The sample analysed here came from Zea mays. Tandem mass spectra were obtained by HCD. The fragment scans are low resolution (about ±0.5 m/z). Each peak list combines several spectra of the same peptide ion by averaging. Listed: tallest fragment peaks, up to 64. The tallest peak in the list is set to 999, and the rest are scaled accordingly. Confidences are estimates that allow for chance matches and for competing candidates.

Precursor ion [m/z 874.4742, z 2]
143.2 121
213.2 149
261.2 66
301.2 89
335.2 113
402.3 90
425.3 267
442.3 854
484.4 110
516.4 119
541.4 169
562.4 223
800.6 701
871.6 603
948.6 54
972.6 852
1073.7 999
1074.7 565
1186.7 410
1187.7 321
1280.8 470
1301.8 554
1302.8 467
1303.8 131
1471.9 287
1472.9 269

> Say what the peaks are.
442.3 = y4+, 541.4 = y5+, 800.6 = y8+, 871.6 = y9+, 972.6 = y10+, 1073.7 = y11+, 1186.7 = y12+, 1301.8 = y13+, 1471.9 = y15+, 562.4 = b5+, 948.6 = b9+, 425.3 = y4-NH3+, 1074.7 = y11+ 13C, 1187.7 = y12+ 13C, 1302.8 = y13+ 13C, 1472.9 = y15+ 13C

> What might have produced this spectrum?
YLGLDLTTAMAGVPVAR
Assignment confidence: 0.99
Competing matches: none

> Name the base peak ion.
At m/z 1073.7 the ion is y11+, which denotes the last 11 residues (TTAMAGVPVAR), charge 1+.

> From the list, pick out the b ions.
b5 and b9.

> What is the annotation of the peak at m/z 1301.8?
mz=1301.8; ion=y13+; description=the last 13 residues (DLTTAMAGVPVAR), charge 1+